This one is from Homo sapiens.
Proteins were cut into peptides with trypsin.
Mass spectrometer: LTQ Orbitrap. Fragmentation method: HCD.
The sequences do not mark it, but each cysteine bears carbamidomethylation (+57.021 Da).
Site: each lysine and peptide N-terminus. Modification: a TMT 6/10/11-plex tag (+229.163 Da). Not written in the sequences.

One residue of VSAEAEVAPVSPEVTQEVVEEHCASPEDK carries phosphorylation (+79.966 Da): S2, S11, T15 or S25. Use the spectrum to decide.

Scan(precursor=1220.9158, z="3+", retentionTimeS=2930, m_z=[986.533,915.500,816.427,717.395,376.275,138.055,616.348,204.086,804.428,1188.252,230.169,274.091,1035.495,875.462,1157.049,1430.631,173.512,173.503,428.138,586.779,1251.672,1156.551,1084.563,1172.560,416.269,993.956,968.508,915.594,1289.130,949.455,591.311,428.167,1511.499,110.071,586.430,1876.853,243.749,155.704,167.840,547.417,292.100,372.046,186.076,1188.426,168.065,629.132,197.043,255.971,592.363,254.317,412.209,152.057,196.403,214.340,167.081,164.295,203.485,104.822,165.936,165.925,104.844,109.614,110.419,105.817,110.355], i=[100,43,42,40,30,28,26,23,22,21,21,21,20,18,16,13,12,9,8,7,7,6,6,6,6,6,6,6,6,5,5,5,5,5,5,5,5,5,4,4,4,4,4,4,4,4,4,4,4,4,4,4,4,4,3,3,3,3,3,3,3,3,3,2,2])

The modification is located at S11, i.e. VSAEAEVAPVS[+79.9663]PEVTQEVVEEHCASPEDK. The assignment to S11 agrees with y(15)++ at 993.956 and y(18)++ at 1156.551, while the assignment to T15 does not. For b(6)+ at 816.427, b(7)+ at 915.500 and b(8)+ at 986.533, S11 gives a match and placement on S2 gives none. The ion evidence from y(5)+ at 804.428, y(6)+ at 875.462 and y(7)+ at 1035.495 matches a modified S11 and not a modification on S25.

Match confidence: 0.99
Annotated peaks: 986.53 [b(8)+] | 915.50 [b(7)+] | 816.43 [b(6)+] | 717.40 [y(4)+] | 376.28 [y(1)+] | 616.35 [b(4)+] | 804.43 [y(5)+] | 1188.25 [precursor-H3PO4+++] | 230.17 [whole tag] | 1035.50 [y(7)+] | 875.46 [y(6)+] | 1157.05 [y(18)++ isotope] | 1430.63 [y(10)+] | 586.78 [y(8)++] | 1251.67 [b(11)-H3PO4+] | 1156.55 [y(18)++] | 1172.56 [y(8)+] | 416.27 [b(2)+] | 993.96 [y(15)++] | 1289.13 [y(21)-H3PO4++] | 110.07 [H immonium]